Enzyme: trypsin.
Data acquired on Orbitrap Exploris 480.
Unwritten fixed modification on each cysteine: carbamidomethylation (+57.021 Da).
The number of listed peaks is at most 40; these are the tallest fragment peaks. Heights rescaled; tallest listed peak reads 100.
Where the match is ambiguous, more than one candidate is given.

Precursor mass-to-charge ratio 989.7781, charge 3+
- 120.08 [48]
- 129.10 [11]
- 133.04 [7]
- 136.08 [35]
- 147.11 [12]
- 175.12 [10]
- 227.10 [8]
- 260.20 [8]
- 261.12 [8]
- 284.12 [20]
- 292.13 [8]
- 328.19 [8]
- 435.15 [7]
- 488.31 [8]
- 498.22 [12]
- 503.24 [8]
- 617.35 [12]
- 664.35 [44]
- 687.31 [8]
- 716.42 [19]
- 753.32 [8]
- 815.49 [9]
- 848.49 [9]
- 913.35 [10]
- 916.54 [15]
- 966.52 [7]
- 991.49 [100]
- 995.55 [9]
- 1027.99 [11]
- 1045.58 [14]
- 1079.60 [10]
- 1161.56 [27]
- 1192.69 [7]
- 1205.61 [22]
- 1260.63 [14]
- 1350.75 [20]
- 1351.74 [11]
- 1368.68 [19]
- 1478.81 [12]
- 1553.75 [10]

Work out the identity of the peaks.
- y1+, 147.11
- y2+, 260.20
- y4+, 488.31
- y5+, 617.35
- y6+, 716.42
- y7+, 815.49
- y8+, 916.54
- y9+, 1045.58
- y10+, 1205.61
- y11+, 1368.68
- y13+, 1553.75
- y18++, 1027.99
- b6+, 753.32
- b7+, 913.35
- y1-H2O+, 129.10
- PE internal, 227.10
- PEG internal, 284.12
- YQ internal, 292.13
- VVE internal, 328.19
- imm F, 120.08
- imm C(cam), 133.04
- imm Y, 136.08

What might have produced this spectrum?
TSYQCLCPEGFAGQYCETVVEDLLK, probability 99%

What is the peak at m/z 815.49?
mz=815.49; ion=y7+; description=the last 7 residues (VVEDLLK), charge 1+